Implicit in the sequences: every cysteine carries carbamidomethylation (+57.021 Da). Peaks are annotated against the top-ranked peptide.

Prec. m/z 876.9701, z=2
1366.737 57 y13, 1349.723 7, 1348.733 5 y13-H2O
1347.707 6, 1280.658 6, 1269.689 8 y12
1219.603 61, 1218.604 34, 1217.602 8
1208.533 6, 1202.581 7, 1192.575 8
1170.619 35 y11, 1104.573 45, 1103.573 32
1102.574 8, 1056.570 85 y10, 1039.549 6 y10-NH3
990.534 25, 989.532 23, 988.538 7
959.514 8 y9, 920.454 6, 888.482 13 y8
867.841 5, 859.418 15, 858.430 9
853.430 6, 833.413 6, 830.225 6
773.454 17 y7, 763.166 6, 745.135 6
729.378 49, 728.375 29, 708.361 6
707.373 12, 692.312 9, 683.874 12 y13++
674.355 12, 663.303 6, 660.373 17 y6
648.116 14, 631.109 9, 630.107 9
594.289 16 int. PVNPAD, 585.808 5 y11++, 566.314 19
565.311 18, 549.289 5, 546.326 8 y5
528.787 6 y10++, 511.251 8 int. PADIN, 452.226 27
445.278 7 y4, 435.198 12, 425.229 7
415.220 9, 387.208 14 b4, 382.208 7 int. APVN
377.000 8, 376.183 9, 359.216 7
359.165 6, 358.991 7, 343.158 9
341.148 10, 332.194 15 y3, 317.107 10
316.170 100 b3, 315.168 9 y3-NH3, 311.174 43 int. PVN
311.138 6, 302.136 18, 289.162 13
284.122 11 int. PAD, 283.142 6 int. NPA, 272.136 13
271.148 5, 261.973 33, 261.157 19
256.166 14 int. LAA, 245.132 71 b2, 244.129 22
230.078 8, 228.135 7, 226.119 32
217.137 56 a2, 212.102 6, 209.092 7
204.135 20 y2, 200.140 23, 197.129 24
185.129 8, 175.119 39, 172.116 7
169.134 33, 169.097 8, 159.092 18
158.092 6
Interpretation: MLAAPVNPADINTIQGK
Estimated probability: 99%
Runners-up: none
Mods: none
Calculated monoisotopic mass: 1751.9240 Da
Backbone bonds with an ion: 14 of 16
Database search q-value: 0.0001
From protein: Enoyl-[acyl-carrier-protein] reductase, mitochondrial (A0A8R2GAA2)
Position in protein: 67-83
Organism: Bombyx mori
Neutral mass: 1751.926 Da
Residues the ladder does not order: M1-L2, G16-K17

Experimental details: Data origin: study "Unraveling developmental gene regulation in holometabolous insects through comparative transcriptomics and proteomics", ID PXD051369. The sample analysed here came from Bombyx mori. Recorded for this sample: material: whole animal; time: egg, freshly laid (white); stage: egg. The enzyme used for digestion was trypsin. The instrument was Orbitrap Exploris 480, and the fragmentation method was HCD.